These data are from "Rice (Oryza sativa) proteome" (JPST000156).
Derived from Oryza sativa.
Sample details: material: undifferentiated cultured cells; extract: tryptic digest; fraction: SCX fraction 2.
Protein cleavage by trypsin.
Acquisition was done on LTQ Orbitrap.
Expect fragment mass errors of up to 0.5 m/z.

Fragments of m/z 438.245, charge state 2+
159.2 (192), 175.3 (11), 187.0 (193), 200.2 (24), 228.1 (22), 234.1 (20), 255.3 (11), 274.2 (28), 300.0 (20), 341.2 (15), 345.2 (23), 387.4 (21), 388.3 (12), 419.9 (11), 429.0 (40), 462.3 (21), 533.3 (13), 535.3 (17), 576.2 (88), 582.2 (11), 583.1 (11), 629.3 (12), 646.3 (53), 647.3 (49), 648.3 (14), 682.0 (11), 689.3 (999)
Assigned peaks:
159.2 → a2
187.0 → b2
345.2 → y6(2+)
462.3 → y4
576.2 → y5
689.3 → y6
Peptide: SVLNDLSK [very high, 98%]
Formula: C37H66N10O14; Calculated monoisotopic mass: 874.4760 Da; Intensity explained: 78%; Bond coverage: 3 of 7; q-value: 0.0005; Measured neutral mass: 874.475 Da; Order taken from the database: S1-V2, D5-K8